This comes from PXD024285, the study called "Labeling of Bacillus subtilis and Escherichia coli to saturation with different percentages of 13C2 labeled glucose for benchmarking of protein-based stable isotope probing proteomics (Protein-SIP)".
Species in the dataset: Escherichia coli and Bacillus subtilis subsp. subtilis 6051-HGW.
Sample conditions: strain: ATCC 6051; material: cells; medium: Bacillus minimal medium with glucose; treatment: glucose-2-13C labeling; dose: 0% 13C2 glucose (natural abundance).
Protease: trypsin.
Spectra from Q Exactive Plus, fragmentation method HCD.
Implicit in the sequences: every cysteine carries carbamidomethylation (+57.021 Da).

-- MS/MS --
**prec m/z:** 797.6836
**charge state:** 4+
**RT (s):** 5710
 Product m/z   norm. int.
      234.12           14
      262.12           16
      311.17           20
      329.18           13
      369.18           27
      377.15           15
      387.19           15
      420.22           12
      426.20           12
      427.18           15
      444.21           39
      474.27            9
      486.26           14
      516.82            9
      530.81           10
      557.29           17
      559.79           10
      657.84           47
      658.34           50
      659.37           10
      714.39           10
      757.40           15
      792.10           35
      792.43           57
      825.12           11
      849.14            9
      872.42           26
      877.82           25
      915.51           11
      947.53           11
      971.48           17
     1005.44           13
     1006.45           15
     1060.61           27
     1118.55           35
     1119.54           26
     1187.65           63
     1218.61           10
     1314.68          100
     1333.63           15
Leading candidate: NTLDISAVPILKQETHLPVFVDVTHSTGR
Match probability: 0.90
PTMs: none
Theoretical neutral mass: 3186.7037 Da
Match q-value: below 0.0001
Protein's organism: Bacillus subtilis
Measured neutral mass: 3186.705 Da
Stretches of unproven order: N1-L3, S6-A7, P9-H16, P18-V19, V23-T24, S26-R29
Peak annotations: b3-H2O+ = 311.17 | b3+ = 329.18 | DISA internal = 387.19 | y4+ = 420.22 | b4-H2O+ = 426.20 | b4-NH3+ = 427.18 | b4+ = 444.21 | b5+ = 557.29 | y10++ = 559.79 | y12++ = 657.84 | y12++ isotope = 658.34 | y13++ = 714.39 | y7+ = 757.40 | y21+++ = 792.10 | y21+++ isotope = 792.43 | y22+++ = 825.12 | y8+ = 872.42 | b24+++ = 877.82 | y25+++ = 915.51 | y9+ = 971.48 | y10+ = 1118.55 | y21++ = 1187.65 | y12+ = 1314.68